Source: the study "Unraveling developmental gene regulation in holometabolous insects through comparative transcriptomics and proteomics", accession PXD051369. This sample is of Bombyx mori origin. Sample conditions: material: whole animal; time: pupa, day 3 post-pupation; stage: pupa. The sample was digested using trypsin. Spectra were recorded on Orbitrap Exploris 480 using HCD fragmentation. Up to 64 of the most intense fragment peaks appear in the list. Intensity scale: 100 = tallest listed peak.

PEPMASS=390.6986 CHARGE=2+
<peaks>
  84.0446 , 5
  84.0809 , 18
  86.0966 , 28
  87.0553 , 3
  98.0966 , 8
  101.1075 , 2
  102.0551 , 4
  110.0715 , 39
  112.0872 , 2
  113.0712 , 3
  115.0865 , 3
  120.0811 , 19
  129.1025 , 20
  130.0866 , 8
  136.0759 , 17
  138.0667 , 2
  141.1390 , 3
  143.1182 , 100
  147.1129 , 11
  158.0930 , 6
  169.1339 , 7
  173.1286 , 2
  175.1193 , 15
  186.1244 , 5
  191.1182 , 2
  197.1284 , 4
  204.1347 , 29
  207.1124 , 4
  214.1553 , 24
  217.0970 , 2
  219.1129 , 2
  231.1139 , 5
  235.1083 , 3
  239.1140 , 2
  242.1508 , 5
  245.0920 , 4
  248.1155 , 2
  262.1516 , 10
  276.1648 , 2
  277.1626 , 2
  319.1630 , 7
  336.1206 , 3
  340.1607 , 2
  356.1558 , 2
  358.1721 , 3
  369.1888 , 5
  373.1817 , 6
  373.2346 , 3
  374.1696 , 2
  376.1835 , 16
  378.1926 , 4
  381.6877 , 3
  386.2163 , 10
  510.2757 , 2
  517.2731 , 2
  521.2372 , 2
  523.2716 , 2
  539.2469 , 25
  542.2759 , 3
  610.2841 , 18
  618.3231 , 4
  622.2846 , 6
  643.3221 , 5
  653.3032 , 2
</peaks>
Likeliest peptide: [+57.0215]-LAYGDGK - 50%; alternatively [+57.0215]-IAYGDGK - 40%
These differ only by I and L, which have the same mass.
Assignments (first sequence): 84.0809 -> immonium K-NH3, 86.0966 -> immonium L/I, 101.1075 -> immonium K, 129.1025 -> y1-H2O+, 130.0866 -> y1-NH3+, 136.0759 -> immonium Y, 143.1182 -> a1+, 147.1129 -> y1+, 186.1244 -> y2-H2O+, 204.1347 -> y2+, 207.1124 -> internal-AY-CO, 214.1553 -> a2+, 235.1083 -> internal-AY, 242.1508 -> b2+, 319.1630 -> y3+, 336.1206 -> internal-YGD, 358.1721 -> y4-H2O+, 376.1835 -> y4+, 521.2372 -> y5-H2O+, 539.2469 -> y5+, 610.2841 -> y6+